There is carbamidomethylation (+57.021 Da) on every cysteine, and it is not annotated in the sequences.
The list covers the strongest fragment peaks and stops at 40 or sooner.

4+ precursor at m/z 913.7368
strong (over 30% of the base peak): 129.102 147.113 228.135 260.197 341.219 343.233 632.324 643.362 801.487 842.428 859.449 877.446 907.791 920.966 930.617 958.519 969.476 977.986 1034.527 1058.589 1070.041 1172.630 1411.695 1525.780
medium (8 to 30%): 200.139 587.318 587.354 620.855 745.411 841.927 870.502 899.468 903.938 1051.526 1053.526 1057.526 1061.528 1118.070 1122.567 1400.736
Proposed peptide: KLTPFTIQENLNLALNSASAIGCHVVNIGAEDLK at M+1 (moderate); KLTPFTIQENLN[Deamidated]LALNSASAIGCHVVNIGAEDLK (very low)
Precursor neutral mass: 3650.918 Da (M+1 peak)
Identified fragments under the best match:
129.102 y(1)-H2O
1411.695 y(13)
343.233 b(3)
977.986 y(19)^2+
1172.630 b(10)
1034.527 y(20)^2+
1058.589 b(9)
228.135 internal NL
958.519 y(9)
643.362 b(11)^2+
260.197 y(2)
801.487 b(7)
842.428 y(8)-NH3
877.446 y(17)^2+
969.476 y(19)-NH3^2+
859.449 y(8)
632.324 y(6)
1070.041 y(21)^2+
920.966 y(18)^2+
147.113 y(1)
341.219 internal LNL
1118.070 y(22)-NH3^2+
587.318 internal PFTIQ
841.927 y(16)^2+
200.139 internal NL-CO
1061.528 y(21)-NH3^2+
587.354 b(5)
745.411 y(7)

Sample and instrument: This one is from Homo sapiens. The sample: clinical group: histologically normal; time: adult; material: natural killer cells; extract: basic reversed-phase peptide fractionation; method: basic reversed-phase fractionation, LTQ Orbitrap Elite; fraction: 02. The digestion used trypsin. These are HCD spectra.